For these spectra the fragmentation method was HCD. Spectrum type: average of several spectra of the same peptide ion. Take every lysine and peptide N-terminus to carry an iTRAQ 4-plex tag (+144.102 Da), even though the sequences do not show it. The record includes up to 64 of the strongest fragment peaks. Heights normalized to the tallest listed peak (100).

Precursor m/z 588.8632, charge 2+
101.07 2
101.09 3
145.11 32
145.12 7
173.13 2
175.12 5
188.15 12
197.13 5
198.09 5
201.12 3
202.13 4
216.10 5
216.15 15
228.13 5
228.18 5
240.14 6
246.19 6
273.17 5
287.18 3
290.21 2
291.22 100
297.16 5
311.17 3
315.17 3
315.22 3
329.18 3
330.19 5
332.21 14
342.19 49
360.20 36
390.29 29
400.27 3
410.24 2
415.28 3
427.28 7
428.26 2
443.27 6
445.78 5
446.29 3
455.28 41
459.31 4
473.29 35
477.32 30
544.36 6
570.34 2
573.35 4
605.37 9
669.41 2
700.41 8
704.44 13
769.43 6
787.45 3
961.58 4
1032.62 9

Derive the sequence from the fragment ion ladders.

Charge 2+ and m/z 588.8632 put the neutral mass of the precursor at 1175.712 Da.

y series, C-terminal residue first, counted from water plus a proton (19.018):
y1 291.22: +272.20 = K(+144.10)
y2 390.29: +99.07 = V
y3 477.32: +87.03 = S
y4 605.37: +128.05 = Q
y5 704.44: +99.07 = V
y(n) 961.58: +257.14 = maybe R + T; order not shown
Delta (MH+ - last y): 215.14 = A with the terminal +144.10

The b ladder begins at 1.007 (a proton) and is read from the N-terminus:
b1 216.15: +215.14 = A with the terminal +144.10
b2 273.17: +57.02 = G
b3 360.20: +87.03 = S
b4 473.29: +113.09 = L/I
b6 700.41: +227.12 = maybe A + R, or L/I + N, or Q + V; order not shown
b7 787.45: +87.04 = S
Final b -> MH+ less water: 371.26 = maybe K(+144.10) + V; order not shown

The matched peptide is AGSLVQSVK, calculated mass 1175.712 Da. The masses do not tell L from I, so that choice is not read from the ladders.

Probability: 0.99
Peak identities: y1 at 291.22, y2 at 390.29, y3 at 477.32, y4 at 605.37, y5 at 704.44, y8 at 961.58, b1 at 216.15, b2 at 273.17, b3 at 360.20, b4 at 473.29, b6 at 700.41, b7 at 787.45, y3-H2O at 459.31, b3-H2O at 342.19, b4-H2O at 455.28, b7-H2O at 769.43, a1 at 188.15, a3 at 332.21, internal-SL-CO at 173.13, internal-QS-H2O at 198.09, internal-SL at 201.12, internal-QS at 216.10, internal-VQ at 228.13, internal-VQS-H2O at 297.16, internal-VQS at 315.17, internal-SLVQ at 428.26, Q immonium at 101.07, cleaved tag at 145.11